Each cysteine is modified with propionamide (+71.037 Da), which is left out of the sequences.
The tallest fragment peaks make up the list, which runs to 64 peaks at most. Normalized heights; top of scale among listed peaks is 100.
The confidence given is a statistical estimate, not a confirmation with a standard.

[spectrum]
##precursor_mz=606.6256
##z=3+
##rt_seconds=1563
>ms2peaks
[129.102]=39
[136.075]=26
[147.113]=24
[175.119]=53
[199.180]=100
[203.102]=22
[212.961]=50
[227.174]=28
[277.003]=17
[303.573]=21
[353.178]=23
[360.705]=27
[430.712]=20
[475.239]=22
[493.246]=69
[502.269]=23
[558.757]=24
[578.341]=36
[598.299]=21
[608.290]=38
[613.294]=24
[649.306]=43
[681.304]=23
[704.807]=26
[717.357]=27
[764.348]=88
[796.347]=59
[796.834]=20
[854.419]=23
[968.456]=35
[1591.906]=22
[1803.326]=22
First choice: LLTEM(ox)VM(ox)NHSQGGAAAR 90%
PTMs: oxidation on M5 and oxidation on M7 | Explained intensity: 48% | Cleavages seen: 7 of 16 | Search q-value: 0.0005 | Species: Bos taurus | Neutral mass: 1816.855 Da | Order taken from the database: T3-E4, M5-M7, S10-Q11, G12-A16
Peaks accounted for: y1 at 175.119, a2 at 199.180, b2 at 227.174, y6 at 502.269, y7-NH3 at 613.294, y13-CH4SO 2+ at 649.306, y13 2+ at 681.304, y8 at 717.357, y15-CH4SO 2+ at 764.348, y15 2+ at 796.347, y9 at 854.419, y10 at 968.456

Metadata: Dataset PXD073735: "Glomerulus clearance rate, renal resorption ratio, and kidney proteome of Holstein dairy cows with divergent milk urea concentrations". Source species: Bos taurus. The proteins were cleaved with trypsin. Note that the instrument was Q Exactive HF.